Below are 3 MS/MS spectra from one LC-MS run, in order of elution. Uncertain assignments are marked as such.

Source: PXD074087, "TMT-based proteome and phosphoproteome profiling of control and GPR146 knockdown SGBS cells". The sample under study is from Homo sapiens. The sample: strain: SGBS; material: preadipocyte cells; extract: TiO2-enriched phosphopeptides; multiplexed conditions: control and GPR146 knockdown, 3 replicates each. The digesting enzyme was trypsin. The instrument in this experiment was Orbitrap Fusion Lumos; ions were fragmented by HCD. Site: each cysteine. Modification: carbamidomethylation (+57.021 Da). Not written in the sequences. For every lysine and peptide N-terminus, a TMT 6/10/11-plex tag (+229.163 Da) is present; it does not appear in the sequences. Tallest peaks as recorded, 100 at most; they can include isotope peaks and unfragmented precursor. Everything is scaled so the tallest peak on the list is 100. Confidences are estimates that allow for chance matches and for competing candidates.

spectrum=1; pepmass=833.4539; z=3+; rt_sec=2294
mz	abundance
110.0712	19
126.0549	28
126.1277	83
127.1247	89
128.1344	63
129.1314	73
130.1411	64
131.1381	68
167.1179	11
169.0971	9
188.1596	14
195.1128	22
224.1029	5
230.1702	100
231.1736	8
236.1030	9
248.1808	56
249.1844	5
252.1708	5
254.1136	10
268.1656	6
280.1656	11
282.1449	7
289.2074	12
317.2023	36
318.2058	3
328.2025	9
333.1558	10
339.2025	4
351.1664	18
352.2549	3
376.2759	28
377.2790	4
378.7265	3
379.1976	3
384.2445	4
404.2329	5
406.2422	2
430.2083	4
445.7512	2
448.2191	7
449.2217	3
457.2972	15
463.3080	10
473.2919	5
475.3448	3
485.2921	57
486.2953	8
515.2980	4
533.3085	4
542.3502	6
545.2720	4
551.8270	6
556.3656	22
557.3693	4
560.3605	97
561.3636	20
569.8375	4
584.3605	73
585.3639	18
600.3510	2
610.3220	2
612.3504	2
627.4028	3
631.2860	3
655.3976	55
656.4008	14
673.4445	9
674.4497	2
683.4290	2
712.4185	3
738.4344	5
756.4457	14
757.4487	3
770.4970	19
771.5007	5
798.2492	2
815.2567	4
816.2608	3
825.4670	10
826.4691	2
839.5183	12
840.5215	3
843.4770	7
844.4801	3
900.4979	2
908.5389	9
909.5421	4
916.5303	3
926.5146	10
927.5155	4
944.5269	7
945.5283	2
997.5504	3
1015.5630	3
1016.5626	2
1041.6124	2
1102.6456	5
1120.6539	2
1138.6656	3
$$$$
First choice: SPAVATSTAAPPPPSS[Phospho]PLPSK
Confidence: 85%
Competing matches: anything else, 15%
Explained intensity: 80% | Neutral mass: 2497.340 Da
Explained peaks: 126.1277: tag reporter, 127.1247: tag reporter, 128.1344: tag reporter, 129.1314: tag reporter, 130.1411: tag reporter, 131.1381: tag reporter, 167.1179: PP-28 internal, 169.0971: PA internal, 195.1128: PP internal, 230.1702: whole tag, 231.1736: whole tag isotope, 268.1656: PAV internal, 282.1449: PPS internal, 289.2074: a1, 317.2023: b1, 318.2058: b1 isotope, 339.2025: PAVA internal, 376.2759: y1, 377.2790: y1 isotope, 379.1976: PPPS internal, 457.2972: a3, 463.3080: y2, 485.2921: b3, 486.2953: b3 isotope, 542.3502: y3-18, 556.3656: a4, 557.3693: a4 isotope, 560.3605: y3, 561.3636: y3 isotope, 584.3605: b4, 585.3639: b4 isotope, 627.4028: a5, 655.3976: b5, 656.4008: b5 isotope, 673.4445: y4, 674.4497: y4 isotope, 738.4344: b6-18, 756.4457: b6, 757.4487: b6 isotope, 770.4970: y5, 771.5007: y5 isotope, 825.4670: b7-18, 826.4691: b7-18 isotope, 839.5183: y6-98, 840.5215: y6-98 isotope, 843.4770: b7, 844.4801: b7 isotope, 916.5303: a8, 926.5146: b8-18, 927.5155: b8-18 isotope, 944.5269: b8, 945.5283: b8 isotope, 997.5504: b9-18, 1015.5630: b9, 1016.5626: b9 isotope, 1120.6539: y9-98

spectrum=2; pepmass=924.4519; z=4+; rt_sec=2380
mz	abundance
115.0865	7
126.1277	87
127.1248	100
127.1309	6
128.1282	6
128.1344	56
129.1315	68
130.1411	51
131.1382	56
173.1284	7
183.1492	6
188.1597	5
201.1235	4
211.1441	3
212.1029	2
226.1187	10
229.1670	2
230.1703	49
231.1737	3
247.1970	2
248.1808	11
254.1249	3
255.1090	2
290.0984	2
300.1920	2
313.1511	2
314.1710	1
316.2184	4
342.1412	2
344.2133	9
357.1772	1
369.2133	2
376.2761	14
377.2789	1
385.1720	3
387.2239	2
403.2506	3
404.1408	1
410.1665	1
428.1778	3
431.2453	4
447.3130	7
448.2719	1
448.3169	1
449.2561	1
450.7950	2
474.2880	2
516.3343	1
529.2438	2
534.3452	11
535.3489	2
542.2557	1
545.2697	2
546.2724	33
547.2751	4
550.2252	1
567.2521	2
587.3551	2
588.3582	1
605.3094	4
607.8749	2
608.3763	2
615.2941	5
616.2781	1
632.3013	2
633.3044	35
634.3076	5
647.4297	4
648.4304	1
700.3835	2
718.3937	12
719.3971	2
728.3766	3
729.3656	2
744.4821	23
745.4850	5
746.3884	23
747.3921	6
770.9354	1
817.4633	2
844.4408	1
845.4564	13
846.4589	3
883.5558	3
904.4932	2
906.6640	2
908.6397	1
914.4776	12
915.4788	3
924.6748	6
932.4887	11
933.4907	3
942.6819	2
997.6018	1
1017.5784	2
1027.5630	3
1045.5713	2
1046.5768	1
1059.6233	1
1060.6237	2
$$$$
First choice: NSDSIVSLPQSDRSSS[Phospho]SS[Phospho]QESLNRPLSAK
Confidence: 30%
Competing matches: NSDSIVSLPQSDRS[Phospho]SSSS[Phospho]QESLNRPLSAK, 20%; NSDSIVSLPQSDRSS[Phospho]SSS[Phospho]QESLNRPLSAK, 20%; NSDSIVSLPQSDRSSS[Phospho]S[Phospho]SQESLNRPLSAK, 5%; anything else, 25%
These differ only in where the modification sits.
Neutral mass: 3693.778 Da
Explained peaks, assuming the first: 126.1277: tag reporter, 127.1248: tag reporter, 127.1309: tag reporter, 128.1282: tag reporter, 128.1344: tag reporter, 129.1315: tag reporter, 130.1411: tag reporter, 131.1382: tag reporter, 173.1284: SI-28 internal, 183.1492: LP-28 internal, 201.1235: SI internal, 211.1441: LP internal, 226.1187: PQ internal, 230.1703: whole tag, 231.1737: whole tag isotope, 290.0984: SDS internal, 300.1920: SIV internal, 313.1511: PQS internal, 316.2184: a1, 344.2133: b1, 369.2133: PLSA internal, 376.2761: y1, 377.2789: y1 isotope, 387.2239: SIVS internal, 403.2506: a2, 428.1778: PQSD internal, 431.2453: b2, 447.3130: y2, 448.3169: y2 isotope, 450.7950: y6^2, 516.3343: y3-18, 529.2438: b3-17, 534.3452: y3, 535.3489: y3 isotope, 546.2724: b3, 547.2751: b3 isotope, 605.3094: a4, 607.8749: y9^2, 608.3763: y9^2 isotope, 615.2941: b4-18, 616.2781: b4-17, 633.3044: b4, 634.3076: b4 isotope, 647.4297: y4, 648.4304: y4 isotope, 718.3937: a5, 719.3971: a5 isotope, 728.3766: b5-18, 729.3656: b5-17, 744.4821: y5, 745.4850: y5 isotope, 746.3884: b5, 747.3921: b5 isotope, 770.9354: y12-98^2, 817.4633: a6, 845.4564: b6, 846.4589: b6 isotope, 883.5558: y6-17, 904.4932: a7, 914.4776: b7-18, 915.4788: b7-18 isotope, 932.4887: b7, 933.4907: b7 isotope, 997.6018: y7-17, 1017.5784: a8, 1027.5630: b8-18, 1045.5713: b8, 1046.5768: b8 isotope

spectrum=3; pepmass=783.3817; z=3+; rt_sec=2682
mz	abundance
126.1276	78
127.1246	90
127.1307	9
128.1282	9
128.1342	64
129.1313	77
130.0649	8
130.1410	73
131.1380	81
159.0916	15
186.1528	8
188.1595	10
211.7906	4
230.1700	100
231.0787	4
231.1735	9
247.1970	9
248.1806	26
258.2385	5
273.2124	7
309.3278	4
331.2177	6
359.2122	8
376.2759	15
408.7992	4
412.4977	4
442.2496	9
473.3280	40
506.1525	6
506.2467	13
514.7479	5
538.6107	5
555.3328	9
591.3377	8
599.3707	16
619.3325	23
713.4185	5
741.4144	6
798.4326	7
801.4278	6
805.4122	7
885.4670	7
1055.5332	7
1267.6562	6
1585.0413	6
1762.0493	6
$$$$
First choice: EM[Oxidation]LWGSSTQLASDGS[Phospho]PK
Confidence: 98%
Competing matches: none in contention
Explained intensity: 85% | Neutral mass: 2347.123 Da
Explained peaks: 126.1276: tag reporter, 127.1246: tag reporter, 127.1307: tag reporter, 128.1282: tag reporter, 128.1342: tag reporter, 129.1313: tag reporter, 130.1410: tag reporter, 131.1380: tag reporter, 159.0916: immonium W, 230.1700: whole tag, 231.1735: whole tag isotope, 331.2177: a1, 359.2122: b1, 376.2759: y1, 442.2496: b2-64, 473.3280: y2, 506.2467: b2, 555.3328: b3-64, 591.3377: a3, 599.3707: y4-98, 619.3325: b3, 741.4144: b4-64, 798.4326: b5-64, 801.4278: y6-98, 805.4122: b4, 885.4670: b6-64